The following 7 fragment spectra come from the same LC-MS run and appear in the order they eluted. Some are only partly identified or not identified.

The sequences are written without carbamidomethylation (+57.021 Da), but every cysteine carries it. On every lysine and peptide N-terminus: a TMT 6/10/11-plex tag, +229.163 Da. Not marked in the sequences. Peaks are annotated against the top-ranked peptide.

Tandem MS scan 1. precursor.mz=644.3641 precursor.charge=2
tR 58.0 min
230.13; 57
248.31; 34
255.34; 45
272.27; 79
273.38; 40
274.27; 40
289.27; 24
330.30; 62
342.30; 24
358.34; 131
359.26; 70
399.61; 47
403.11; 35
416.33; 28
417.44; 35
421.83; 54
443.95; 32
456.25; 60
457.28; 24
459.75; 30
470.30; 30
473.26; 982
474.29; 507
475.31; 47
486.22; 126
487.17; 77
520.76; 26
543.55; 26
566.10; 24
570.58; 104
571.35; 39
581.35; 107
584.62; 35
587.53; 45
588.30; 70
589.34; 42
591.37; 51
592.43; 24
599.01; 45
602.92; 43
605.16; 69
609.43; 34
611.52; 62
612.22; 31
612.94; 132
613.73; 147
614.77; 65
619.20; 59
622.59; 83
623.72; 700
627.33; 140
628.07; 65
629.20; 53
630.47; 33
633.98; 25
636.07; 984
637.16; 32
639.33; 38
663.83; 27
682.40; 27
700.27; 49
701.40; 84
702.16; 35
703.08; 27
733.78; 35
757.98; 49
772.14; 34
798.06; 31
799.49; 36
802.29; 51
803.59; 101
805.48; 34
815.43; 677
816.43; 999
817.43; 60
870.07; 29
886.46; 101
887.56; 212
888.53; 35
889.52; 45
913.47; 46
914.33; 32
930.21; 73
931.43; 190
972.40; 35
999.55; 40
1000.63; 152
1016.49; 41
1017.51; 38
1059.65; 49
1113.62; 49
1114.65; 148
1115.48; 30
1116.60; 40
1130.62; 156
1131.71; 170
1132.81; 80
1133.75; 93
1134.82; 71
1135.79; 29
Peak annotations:
y2: 289.27
y4: 473.26
y5: 588.30
y6: 701.40
b1: 358.34
b2: 486.22
b5: 815.43
b6: 886.46
b7: 999.55
b8: 1113.62
y4-NH3: 456.25
y8-NH3: 913.47
b4-H2O: 682.40
a1: 330.30
y4-NH3 isotope: 457.28
y8-NH3 isotope: 914.33
Top candidate: QQTIDAINR (0.98)

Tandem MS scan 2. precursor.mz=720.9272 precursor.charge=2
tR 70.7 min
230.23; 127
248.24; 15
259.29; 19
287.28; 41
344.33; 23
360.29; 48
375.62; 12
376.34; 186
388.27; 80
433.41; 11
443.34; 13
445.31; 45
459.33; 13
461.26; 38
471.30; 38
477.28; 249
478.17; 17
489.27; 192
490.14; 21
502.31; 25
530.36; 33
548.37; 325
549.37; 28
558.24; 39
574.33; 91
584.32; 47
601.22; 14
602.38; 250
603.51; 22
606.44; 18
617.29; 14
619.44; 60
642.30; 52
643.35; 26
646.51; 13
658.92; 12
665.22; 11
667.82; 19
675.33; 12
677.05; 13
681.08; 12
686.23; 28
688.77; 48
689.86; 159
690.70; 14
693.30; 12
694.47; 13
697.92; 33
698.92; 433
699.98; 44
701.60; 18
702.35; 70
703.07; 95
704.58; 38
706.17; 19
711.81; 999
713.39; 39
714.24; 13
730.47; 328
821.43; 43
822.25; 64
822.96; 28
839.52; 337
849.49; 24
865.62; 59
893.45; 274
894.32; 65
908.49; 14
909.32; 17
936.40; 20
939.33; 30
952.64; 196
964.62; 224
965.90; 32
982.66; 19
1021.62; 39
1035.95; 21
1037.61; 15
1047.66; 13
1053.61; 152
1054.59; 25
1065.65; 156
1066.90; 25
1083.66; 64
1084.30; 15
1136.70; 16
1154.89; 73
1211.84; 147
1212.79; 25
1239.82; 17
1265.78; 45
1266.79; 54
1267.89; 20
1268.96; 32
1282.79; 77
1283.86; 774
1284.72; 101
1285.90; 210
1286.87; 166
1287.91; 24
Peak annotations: none
Top candidate: not identified

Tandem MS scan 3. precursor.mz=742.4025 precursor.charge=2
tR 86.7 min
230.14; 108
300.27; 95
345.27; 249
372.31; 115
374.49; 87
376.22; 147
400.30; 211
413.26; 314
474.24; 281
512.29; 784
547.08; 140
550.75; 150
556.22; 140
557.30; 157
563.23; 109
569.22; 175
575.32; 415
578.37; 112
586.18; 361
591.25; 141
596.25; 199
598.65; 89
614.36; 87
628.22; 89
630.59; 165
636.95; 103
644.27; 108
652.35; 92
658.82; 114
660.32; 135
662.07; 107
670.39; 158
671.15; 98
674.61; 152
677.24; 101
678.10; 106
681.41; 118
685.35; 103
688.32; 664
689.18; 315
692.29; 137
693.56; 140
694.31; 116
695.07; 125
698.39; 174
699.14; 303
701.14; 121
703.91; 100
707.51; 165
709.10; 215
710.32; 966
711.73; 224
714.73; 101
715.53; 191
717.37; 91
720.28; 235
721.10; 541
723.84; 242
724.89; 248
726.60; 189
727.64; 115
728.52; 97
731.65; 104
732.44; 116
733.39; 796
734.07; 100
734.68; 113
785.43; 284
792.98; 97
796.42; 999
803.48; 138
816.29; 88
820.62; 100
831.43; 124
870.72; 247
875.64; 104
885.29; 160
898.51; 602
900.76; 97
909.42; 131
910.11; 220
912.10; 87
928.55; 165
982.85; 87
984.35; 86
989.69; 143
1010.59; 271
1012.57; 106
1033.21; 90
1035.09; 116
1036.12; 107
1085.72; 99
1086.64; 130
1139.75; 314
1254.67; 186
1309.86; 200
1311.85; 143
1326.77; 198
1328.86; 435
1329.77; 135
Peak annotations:
y5: 586.18
y7: 796.42
y8: 909.42
y9: 1010.59
y10: 1139.75
b1: 345.27
b2: 474.24
b3: 575.32
b4: 688.32
b5: 785.43
b6: 898.51
y5-NH3: 569.22
y6-H2O: 681.41
b3-H2O: 557.30
b4-H2O: 670.39
precursor-H2O²⁺: 733.39
b4 isotope: 689.18
Top candidate: DETLPLPGQER (0.95)

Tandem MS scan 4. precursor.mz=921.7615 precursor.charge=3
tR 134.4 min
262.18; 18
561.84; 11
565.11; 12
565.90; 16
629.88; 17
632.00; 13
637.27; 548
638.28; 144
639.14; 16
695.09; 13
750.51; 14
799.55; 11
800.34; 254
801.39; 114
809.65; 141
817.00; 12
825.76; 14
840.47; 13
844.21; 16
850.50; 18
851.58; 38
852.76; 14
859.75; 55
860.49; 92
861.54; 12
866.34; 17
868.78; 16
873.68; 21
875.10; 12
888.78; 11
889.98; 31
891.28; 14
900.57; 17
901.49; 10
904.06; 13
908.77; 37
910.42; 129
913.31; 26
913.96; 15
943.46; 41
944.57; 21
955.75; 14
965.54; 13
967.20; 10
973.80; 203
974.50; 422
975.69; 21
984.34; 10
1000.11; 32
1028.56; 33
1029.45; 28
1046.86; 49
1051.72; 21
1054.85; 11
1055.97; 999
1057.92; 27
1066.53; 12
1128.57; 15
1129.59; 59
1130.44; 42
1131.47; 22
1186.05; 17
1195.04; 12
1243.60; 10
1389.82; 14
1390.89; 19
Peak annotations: none
Top candidate: unknown

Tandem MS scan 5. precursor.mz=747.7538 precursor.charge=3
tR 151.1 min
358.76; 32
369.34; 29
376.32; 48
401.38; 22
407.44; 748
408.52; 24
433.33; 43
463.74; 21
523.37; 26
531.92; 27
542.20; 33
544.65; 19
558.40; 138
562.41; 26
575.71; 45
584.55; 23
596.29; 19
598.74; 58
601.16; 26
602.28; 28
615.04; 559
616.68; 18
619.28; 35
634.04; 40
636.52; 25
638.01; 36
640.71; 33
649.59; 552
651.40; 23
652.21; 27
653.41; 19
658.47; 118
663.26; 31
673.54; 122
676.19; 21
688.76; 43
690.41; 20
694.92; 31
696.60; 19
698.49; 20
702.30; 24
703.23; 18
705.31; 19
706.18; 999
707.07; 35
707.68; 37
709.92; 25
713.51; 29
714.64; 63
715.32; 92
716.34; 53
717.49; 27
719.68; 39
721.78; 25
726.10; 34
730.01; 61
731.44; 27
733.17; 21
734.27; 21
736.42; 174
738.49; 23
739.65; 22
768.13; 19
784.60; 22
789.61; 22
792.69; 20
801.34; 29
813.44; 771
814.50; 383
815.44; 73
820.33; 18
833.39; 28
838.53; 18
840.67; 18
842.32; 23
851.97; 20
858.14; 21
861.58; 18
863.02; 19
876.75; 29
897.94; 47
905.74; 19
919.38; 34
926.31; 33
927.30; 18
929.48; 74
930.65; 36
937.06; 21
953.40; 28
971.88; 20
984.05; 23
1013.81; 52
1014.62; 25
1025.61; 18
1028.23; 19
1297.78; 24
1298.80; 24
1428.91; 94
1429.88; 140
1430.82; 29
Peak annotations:
y1: 376.32
y2: 433.33
y3: 619.28
y5: 813.44
y5²⁺: 407.44
b5: 702.30
b6: 801.34
b7: 929.48
b8²⁺: 558.40
b9²⁺: 615.04
b10²⁺: 658.47
b11: 1428.91
b11²⁺: 715.32
b10-H2O²⁺: 649.59
b11-H2O²⁺: 706.18
y5 isotope: 814.50
b7 isotope: 930.65
Top candidate: NSDGVVQWISLPPWGK (0.99)

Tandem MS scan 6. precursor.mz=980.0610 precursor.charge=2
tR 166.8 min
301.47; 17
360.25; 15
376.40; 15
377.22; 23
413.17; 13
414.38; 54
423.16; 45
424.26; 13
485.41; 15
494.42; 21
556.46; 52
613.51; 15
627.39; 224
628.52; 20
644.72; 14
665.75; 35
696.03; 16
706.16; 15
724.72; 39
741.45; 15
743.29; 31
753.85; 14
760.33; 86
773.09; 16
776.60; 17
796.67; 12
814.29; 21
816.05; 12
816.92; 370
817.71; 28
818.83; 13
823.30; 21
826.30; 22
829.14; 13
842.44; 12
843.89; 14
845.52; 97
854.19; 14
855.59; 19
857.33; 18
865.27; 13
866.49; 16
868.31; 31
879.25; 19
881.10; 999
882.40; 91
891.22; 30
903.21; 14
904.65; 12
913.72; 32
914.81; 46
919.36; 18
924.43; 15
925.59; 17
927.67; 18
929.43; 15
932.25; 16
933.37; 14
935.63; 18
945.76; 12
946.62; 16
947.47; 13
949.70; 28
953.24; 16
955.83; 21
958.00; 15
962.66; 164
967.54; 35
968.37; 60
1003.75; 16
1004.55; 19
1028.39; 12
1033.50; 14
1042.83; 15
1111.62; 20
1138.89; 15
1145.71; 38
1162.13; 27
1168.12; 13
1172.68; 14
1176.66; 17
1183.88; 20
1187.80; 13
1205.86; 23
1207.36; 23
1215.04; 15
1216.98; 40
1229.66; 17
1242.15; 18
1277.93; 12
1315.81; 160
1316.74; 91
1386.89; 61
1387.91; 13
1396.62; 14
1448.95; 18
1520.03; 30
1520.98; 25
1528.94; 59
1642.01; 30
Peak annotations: none
Top candidate: none found

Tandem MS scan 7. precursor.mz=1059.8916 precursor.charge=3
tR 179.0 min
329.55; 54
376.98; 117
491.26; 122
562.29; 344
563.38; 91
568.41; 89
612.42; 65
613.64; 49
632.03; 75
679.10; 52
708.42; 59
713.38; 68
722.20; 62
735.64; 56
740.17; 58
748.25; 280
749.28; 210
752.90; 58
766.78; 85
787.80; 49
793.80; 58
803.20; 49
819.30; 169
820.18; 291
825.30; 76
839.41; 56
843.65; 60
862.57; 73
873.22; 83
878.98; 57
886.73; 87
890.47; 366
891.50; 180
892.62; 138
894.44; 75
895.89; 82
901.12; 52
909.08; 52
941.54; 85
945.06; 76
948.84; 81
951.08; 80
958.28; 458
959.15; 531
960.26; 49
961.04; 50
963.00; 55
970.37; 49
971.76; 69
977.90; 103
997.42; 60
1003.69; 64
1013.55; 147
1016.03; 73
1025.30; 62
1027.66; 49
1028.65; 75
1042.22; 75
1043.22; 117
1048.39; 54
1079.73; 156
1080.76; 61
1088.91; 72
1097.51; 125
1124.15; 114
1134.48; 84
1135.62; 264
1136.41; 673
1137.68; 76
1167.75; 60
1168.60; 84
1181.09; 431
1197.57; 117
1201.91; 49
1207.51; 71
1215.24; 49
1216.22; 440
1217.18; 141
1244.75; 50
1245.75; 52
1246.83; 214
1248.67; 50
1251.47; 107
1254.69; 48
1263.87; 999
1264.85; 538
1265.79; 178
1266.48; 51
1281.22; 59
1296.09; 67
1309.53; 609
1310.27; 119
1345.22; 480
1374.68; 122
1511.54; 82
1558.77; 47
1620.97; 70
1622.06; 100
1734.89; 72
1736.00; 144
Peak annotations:
y2: 491.26
y3: 562.29
y4: 748.25
y5: 819.30
y6: 890.47
y7: 1003.69
y12: 1558.77
y15²⁺: 958.28
b4: 612.42
b6: 862.57
b8: 1048.39
b9: 1135.62
b9²⁺: 568.41
b10: 1263.87
b14: 1734.89
y3 isotope: 563.38
y6 isotope: 891.50
b10 isotope: 1264.85
Top candidate: VIGISYDASQPMQDPLETIAAWADK (0.99)

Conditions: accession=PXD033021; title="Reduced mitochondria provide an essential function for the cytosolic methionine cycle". Sampled organism(s): Paratrimastix pyriformis. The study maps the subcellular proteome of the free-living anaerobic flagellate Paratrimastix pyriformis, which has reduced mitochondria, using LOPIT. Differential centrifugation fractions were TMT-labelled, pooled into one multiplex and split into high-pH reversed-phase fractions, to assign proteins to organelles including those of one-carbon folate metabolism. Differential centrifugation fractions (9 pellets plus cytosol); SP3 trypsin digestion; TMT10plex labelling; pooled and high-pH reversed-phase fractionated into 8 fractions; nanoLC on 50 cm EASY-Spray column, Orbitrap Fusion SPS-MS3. Proteins were digested with trypsin. Instrument and fragmentation method: Orbitrap Fusion, CID. Expect fragment mass errors of up to 0.5 m/z.